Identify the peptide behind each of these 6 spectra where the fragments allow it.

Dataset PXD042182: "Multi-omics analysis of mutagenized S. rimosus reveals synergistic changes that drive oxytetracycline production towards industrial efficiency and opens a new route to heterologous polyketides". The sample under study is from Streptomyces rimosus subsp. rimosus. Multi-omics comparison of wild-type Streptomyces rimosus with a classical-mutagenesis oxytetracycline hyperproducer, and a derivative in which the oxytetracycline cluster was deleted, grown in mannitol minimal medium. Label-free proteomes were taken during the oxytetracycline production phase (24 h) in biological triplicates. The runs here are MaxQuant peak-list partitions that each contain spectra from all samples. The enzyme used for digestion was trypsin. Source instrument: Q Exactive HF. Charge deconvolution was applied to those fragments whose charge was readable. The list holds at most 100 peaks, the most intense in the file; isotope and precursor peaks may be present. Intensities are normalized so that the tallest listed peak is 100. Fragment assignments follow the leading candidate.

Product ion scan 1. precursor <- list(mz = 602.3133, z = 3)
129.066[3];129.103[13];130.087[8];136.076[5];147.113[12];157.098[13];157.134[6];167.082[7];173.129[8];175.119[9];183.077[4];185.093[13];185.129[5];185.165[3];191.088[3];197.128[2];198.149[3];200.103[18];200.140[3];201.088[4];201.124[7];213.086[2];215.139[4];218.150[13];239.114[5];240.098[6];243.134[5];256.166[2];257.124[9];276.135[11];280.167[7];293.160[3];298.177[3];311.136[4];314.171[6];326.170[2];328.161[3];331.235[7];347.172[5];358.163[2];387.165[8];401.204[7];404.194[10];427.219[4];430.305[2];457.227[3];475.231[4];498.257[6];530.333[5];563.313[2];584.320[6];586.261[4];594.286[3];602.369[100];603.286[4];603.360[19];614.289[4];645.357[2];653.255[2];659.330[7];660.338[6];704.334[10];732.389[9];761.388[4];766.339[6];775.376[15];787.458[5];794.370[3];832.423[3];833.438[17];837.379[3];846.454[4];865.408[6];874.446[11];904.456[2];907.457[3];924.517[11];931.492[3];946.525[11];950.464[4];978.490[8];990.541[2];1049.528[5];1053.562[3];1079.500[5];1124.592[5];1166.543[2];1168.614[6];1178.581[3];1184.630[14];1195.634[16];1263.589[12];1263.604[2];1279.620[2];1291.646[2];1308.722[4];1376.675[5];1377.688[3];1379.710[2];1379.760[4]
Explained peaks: y1-H2O 129.103; y1-NH3 130.087; y1 147.113; b6 704.334; y7 761.388; b7 775.376; y8 832.423; b8 874.446; y9 931.492
Top candidate: GRLDFDAVVATPDLMGK
Confidence in the match: 90%
Molecular formula: C79H129N21O25S; Error: -0.5 ppm; Bond coverage: 6 of 16; Protein's organism: Streptomyces rimosus

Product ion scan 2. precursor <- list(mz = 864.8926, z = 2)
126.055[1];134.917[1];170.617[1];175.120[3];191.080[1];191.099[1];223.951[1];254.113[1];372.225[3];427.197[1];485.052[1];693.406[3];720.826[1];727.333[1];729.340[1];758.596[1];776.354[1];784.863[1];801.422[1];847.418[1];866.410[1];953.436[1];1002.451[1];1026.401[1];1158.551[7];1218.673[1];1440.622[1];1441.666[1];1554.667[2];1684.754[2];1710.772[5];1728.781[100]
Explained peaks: y1 175.120; b2-H2O 254.113; y4-NH3 427.197; y14-NH3²⁺ 720.826; b6 727.333; y14²⁺ 729.340; y8 776.354; y15-NH3²⁺ 784.863; b8 953.436; y10 1002.451; y11 1158.551; y14-NH3 1440.622; b15 1554.667; p 1728.781
Top candidate: [Acetyl]-TQPSDRPESSTGPGDR
Confidence in the match: 60%
Other possibilities: other, probability 40%

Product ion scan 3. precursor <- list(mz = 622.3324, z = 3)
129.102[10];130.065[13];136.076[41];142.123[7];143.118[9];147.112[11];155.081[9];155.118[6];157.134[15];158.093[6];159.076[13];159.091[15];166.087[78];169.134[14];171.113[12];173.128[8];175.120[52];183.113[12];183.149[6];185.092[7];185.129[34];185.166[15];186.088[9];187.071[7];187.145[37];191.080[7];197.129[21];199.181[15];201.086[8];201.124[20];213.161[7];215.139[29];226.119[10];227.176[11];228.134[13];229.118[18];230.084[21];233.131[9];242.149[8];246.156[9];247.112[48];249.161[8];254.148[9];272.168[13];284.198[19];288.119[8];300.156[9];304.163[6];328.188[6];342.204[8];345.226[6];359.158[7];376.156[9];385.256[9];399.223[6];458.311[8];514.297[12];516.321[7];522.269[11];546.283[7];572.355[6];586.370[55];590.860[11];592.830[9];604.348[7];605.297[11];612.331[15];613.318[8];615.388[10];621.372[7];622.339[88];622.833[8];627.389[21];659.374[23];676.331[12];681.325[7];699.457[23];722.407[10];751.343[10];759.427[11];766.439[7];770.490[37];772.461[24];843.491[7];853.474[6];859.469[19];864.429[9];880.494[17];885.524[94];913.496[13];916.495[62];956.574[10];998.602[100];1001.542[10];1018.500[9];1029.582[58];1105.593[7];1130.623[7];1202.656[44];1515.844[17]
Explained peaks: imm(Y) 136.076; y1-NH3 158.093; b2 159.076; y1 175.120; y3 345.226; y4 458.311; y11-H2O²⁺ 592.830; y5-NH3 604.348; y8 880.494; y10 1105.593; y11 1202.656
Top candidate: GTYDLIPPQSATYLAVR
Confidence in the match: 90%
Molecular formula: C85H133N21O26; Error: +1.2 ppm; Bond coverage: 7 of 16; Protein's organism: Streptomyces rimosus

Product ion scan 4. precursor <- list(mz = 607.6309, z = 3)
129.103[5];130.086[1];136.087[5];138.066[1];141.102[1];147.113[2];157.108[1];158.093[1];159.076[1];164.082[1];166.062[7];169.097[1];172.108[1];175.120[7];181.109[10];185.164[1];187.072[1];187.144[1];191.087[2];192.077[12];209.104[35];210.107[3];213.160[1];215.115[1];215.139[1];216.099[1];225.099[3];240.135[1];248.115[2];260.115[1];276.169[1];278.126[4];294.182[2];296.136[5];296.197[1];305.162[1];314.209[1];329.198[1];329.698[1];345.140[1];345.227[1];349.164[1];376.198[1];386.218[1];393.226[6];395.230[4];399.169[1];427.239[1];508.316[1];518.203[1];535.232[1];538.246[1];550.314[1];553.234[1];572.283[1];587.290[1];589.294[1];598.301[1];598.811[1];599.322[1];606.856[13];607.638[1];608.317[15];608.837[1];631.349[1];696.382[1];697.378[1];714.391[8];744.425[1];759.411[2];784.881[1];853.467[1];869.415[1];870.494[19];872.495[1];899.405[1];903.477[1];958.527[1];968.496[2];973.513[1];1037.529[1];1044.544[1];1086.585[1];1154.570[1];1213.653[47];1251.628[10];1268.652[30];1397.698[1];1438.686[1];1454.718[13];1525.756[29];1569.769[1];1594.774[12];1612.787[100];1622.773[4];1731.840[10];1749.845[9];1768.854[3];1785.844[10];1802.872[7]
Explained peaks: y1-H2O 157.108; y1-NH3 158.093; SA internal 159.076; y1 175.120; a2 181.109; GE internal 187.072; b2 209.104; b2 M+1 210.107; y2-NH3 215.115; SAG internal 216.099; HS internal 225.099; b3-H2O 278.126; b3 296.136; SAGE internal 345.140; b4-H2O 349.164; PWD internal 399.169; y9-NH3²⁺ 427.239; b6-H2O 535.232; b6 553.234; y7-H2O 599.322; y8-H2O 696.382; y8 714.391; y9-NH3 853.467; y9 870.494; y10-NH3 968.496; y11-NH3 1154.570; y12-NH3 1251.628; y12 1268.652; y13 1397.698; y14 1454.718; y15 1525.756; y16-H2O 1594.774; y16 1612.787; y17-H2O 1731.840; y17 1749.845
Top candidate: AHSAGEPWDRPTGAGVGR
Confidence in the match: 99%
Molecular formula: C77H117N27O25; Error: -0.3 ppm; Bond coverage: 9 of 17; Protein's organism: Streptomyces rimosus

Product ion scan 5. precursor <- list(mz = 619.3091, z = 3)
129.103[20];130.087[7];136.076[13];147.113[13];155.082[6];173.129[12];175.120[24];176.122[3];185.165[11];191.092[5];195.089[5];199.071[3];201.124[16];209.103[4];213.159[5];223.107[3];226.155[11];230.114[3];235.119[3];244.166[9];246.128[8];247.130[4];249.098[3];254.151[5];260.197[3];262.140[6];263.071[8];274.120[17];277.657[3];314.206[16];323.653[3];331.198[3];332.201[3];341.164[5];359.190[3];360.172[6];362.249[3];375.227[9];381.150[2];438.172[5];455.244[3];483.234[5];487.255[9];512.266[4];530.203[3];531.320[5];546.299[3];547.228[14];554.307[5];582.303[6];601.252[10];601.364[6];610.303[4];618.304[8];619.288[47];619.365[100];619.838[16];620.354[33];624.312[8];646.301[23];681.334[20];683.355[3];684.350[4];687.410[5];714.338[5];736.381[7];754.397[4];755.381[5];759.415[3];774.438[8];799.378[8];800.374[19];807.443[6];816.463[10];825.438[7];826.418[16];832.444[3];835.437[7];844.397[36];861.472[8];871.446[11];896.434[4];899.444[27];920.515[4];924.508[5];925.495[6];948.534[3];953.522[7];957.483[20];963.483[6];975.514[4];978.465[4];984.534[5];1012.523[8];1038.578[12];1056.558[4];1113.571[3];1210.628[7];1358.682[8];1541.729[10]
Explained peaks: y1-H2O 129.103; y1-NH3 130.087; imm(Y) 136.076; y1 147.113; y2-H2O 226.155; y2 244.166; VPG internal 254.151; b4²⁺ 274.120; b5²⁺ 323.653; HGDA internal 381.150; b4-CH4SO 483.234; y5 487.255; b4-NH3 530.203; b4 547.228; b5-CH4SO 582.303; a5 618.304; y6 624.312; b5 646.301; y7 681.334; b7-CH4SO 736.381; b7 800.374; y8 844.397; a8 871.446; b8 899.444; b9-CH4SO 948.534; y9 957.483; a9 984.534; b9 1012.523; y10 1056.558; y11 1113.571; y12 1210.628; b14 1541.729
Top candidate: RENM[Oxidation]VPGVIYGHGDAPK
Confidence in the match: 99%
Molecular formula: C80H126N24O25S; Error: +0.4 ppm; Bond coverage: 12 of 16; Protein's organism: Streptomyces rimosus

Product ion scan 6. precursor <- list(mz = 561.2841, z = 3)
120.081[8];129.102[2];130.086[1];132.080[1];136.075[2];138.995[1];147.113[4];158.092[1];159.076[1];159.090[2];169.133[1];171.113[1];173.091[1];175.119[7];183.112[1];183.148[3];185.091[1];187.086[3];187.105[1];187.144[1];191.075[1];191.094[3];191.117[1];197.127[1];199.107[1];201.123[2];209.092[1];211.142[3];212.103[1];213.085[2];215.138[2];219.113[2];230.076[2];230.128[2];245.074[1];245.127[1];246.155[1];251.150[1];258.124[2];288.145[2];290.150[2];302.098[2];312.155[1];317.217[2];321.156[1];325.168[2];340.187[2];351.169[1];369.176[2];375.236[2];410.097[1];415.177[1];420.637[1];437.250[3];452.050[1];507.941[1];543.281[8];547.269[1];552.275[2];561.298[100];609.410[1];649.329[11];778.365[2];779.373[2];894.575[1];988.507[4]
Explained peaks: imm(F) 120.081; imm(Y) 136.075; y1-NH3 158.092; imm(W) 159.090; y1 175.119; PL-CO internal 183.148; PD-CO internal 185.091; FA-CO internal 191.117; PL internal 211.142; PD internal 213.085; FA internal 219.113; a2 230.128; FP internal 245.127; b2 258.124; FAA internal 290.150; PDV internal 312.155; y2-NH3 321.156; y5²⁺ 325.168; PLE internal 340.187; y3 437.250; b5 547.269; y4 552.275; y5 649.329; y6 778.365; y8 988.507
Top candidate: AWFAAFPLEPDVYR
Confidence in the match: 99%
Molecular formula: C83H112N18O20; Error: +0.3 ppm; Bond coverage: 8 of 13; Protein's organism: Streptomyces rimosus